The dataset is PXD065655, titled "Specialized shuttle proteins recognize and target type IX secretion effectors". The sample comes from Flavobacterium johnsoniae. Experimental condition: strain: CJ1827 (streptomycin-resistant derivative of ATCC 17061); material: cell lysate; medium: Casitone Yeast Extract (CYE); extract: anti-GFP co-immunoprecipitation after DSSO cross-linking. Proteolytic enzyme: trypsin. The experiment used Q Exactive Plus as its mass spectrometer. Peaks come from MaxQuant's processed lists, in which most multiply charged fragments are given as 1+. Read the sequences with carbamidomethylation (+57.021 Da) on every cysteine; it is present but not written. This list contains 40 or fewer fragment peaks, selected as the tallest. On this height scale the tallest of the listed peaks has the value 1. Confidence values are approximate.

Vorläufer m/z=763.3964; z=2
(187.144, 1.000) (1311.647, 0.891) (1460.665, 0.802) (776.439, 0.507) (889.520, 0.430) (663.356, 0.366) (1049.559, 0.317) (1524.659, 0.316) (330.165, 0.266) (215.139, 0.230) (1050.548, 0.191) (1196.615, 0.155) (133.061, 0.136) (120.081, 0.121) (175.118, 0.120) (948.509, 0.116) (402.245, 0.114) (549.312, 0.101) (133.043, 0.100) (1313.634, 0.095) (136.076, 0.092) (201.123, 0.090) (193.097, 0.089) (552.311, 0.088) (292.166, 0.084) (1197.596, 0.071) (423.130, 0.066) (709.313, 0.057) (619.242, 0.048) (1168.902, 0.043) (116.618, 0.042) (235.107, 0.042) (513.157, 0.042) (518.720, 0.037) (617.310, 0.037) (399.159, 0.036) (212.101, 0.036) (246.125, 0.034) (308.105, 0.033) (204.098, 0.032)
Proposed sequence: TIDFCLLNFGGIR [0.99]
PTMs: only the fixed ones | Mass error: +1.5 ppm | Taxon: Flavobacterium johnsoniae
Annotation: 187.144 is a2, 1311.647 is y11, 776.439 is y7, 889.520 is y8, 663.356 is y6, 1049.559 is y9, 330.165 is b3, 215.139 is b2, 1196.615 is y10, 120.081 is F immonium, 175.118 is y1, 402.245 is y4, 549.312 is y5, 133.043 is C(cam) immonium, 423.130 is internal DFC, 308.105 is internal FC